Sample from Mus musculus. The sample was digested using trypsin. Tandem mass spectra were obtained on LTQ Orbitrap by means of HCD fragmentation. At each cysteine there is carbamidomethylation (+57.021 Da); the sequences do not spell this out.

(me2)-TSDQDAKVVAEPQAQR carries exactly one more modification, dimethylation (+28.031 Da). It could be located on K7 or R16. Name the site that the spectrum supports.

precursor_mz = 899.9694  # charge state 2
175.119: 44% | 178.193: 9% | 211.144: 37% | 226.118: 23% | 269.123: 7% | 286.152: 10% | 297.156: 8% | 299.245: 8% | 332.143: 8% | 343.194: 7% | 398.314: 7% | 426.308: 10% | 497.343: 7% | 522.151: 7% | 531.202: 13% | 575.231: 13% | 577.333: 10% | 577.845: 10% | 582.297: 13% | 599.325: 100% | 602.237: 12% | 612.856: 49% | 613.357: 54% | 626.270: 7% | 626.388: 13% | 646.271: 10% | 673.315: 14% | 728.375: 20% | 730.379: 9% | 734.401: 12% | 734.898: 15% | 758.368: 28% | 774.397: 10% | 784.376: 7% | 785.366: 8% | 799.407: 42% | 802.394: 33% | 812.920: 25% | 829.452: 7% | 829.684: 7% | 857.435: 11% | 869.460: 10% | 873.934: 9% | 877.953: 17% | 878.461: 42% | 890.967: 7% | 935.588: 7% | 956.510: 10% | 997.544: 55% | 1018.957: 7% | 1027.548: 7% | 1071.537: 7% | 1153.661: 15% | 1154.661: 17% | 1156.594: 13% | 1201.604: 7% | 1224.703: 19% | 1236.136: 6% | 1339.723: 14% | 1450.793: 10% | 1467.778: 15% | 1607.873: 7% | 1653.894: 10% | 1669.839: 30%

The modification resides on K7; written in full, (me2)-TSDQDAK(me2)VVAEPQAQR. Modification at K7 explains y_1 at 175.119, y_5 at 599.325 and y_9 at 997.544; modification at R16 does not.

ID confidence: fairly high
Ion assignments: 175.12 is y_1 | 226.12 is PQ internal | 286.15 is y_2-NH3 | 297.16 is PQA internal | 332.14 is b_3 | 426.31 is AK(me2)VV internal | 575.23 is b_5 | 577.33 is y_10++ | 582.30 is y_5-NH3 | 599.33 is y_5 | 612.86 is y_11++ | 613.36 is y_11++ M+1 | 646.27 is b_6 | 728.38 is y_6 | 734.40 is y_13++ | 734.90 is y_13++ M+1 | 774.40 is a_7 | 784.38 is b_7-H2O | 785.37 is b_7-NH3 | 799.41 is y_7 | 802.39 is b_7 | 812.92 is b_15++ | 890.97 is precursor-H2O++ | 997.54 is y_9 | 1153.66 is y_10 | 1154.66 is y_10 M+1 | 1224.70 is y_11 | 1339.72 is y_12 | 1450.79 is y_13-NH3 | 1467.78 is y_13 | 1669.84 is y_15